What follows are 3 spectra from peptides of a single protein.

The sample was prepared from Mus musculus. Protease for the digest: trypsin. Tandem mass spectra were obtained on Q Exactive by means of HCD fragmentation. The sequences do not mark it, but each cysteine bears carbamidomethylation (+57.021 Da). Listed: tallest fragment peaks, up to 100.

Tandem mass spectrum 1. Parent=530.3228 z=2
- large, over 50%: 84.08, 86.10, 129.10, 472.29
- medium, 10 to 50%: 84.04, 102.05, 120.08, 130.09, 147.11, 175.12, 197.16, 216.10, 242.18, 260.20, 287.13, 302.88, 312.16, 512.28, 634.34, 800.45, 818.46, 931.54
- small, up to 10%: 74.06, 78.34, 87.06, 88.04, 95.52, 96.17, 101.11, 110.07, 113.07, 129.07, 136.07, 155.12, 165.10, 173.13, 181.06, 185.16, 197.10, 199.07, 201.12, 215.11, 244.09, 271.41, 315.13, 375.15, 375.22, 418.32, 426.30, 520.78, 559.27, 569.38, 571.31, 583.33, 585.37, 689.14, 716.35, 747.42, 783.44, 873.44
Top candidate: KIALSATDLK [very strong, 99%]
Fragment assignments:
y1-H2O 129.10
immonium K-NH3 84.08
immonium L/I 86.10
y8 818.46
y2 260.20
y1-NH3 130.09
y1 147.11
b8 800.45
y6 634.34
b2 242.18
y9 931.54
y7 747.42
immonium T 74.06
y3 375.22
int. SATD 375.15
immonium D 88.04
a1 101.11
b4 426.30

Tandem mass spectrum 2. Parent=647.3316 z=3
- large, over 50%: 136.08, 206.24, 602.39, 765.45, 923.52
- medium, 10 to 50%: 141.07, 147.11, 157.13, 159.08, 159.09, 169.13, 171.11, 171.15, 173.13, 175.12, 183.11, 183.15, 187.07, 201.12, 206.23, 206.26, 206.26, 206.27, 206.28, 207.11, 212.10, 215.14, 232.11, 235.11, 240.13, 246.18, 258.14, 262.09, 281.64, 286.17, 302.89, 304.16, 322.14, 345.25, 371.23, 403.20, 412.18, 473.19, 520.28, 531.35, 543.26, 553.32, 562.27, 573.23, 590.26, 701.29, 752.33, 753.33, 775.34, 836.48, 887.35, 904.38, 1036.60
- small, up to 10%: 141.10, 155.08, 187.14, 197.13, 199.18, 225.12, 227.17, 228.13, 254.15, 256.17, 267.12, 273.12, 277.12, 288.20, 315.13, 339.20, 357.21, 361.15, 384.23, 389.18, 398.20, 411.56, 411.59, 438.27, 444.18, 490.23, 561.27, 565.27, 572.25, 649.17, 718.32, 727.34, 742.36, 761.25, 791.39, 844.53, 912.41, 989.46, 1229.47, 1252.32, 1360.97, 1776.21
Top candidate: ASAM[Oxidation]NVQGELSAYASVVVK [very strong, 99%]
Fragment assignments:
immonium Y 136.08
y7 765.45
y9 923.52
y6 602.39
y8 836.48
y1 147.11
b6 590.26
b6-NH3 573.23
b9 904.38
int. ASV-H2O 240.13
y3 345.25
y2 246.18
y5 531.35
int. SVV 286.17
y3++ 173.13
y10 1036.60
int. ASV 258.14
b3-H2O 212.10
b9-NH3 887.35
a6 562.27
b2-H2O 141.07
int. SAY 322.14
b8 775.34
b7-NH3 701.29
b2 159.08
b6-H2O 572.25
int. ASVV 357.21
int. M[Oxidation]NV 361.15
b7 718.32
int. QGE 315.13

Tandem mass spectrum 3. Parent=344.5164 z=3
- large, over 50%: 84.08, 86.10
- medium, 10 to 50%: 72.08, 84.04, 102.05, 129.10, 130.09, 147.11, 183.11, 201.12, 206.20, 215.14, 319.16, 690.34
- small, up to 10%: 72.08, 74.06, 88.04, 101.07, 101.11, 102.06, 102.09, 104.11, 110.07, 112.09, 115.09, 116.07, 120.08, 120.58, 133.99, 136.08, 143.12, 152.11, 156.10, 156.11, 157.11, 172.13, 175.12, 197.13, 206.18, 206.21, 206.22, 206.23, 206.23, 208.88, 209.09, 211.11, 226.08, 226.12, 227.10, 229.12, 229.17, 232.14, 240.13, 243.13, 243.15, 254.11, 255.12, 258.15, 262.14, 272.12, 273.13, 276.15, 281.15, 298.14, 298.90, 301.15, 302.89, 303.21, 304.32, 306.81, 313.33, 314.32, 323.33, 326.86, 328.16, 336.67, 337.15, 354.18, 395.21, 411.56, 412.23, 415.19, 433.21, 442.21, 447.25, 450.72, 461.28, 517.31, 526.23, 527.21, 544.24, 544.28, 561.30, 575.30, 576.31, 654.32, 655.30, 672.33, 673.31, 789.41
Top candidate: LEVENKGDK [very strong, 99%]
Fragment assignments:
immonium L/I 86.10
immonium K-NH3 84.08
immonium V 72.08
y1-H2O 129.10
int. EV-CO 201.12
immonium E 102.05
y6 690.34
y1 147.11
a2 215.14
y1-NH3 130.09
y3 319.16
immonium E-H2O 84.04
y5 561.30
y6-H2O++ 336.67
b2 243.13
y8-H2O++ 450.72
int. EV-H2O 211.11
int. EV 229.12
y6-H2O 672.33
y4 447.25
y6-NH3 673.31
y7++ 395.21
y2 262.14
y3-H2O 301.15
y5++ 281.15
int. NK 243.15
y5-NH3 544.28
int. NKGD 415.19
y1++ 74.06
immonium K 101.11
y7 789.41
immonium D 88.04

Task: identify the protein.
Myomesin-1 (Myom1, Q62234).